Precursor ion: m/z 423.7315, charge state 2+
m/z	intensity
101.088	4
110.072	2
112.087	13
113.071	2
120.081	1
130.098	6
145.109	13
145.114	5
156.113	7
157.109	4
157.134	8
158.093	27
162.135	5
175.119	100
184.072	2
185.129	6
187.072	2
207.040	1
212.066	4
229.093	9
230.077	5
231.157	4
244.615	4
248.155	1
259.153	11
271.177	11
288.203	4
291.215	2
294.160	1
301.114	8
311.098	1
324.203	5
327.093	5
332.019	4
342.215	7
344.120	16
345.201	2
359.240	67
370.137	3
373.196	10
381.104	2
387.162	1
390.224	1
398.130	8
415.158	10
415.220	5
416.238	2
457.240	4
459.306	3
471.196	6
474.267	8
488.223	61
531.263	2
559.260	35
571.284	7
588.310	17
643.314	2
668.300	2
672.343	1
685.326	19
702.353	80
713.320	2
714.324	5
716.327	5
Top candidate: (ac)-M(ox)AVQALR (less likely, 30%); alternatively anything else (more likely than not, 70%)
Observed mass: 845.448 Da
What each peak is: immonium R-NH3 112.087, y1-H2O 157.109, internal AL-CO 157.134, y1-NH3 158.093, y1 175.119, internal AL 185.129, y2-NH3 271.177, y2 288.203, y3-NH3 342.215, y3 359.240, precursor-NH3++ 415.220, b4-NH3 471.196, b4 488.223, a5 531.263, b5 559.260, b6 672.343

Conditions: Source species: Mus musculus. Sample conditions: material: primary astrocytes; extract: singly phosphorylated peptides; fraction: 2. The digestion used trypsin. The peptides were measured on Q Exactive.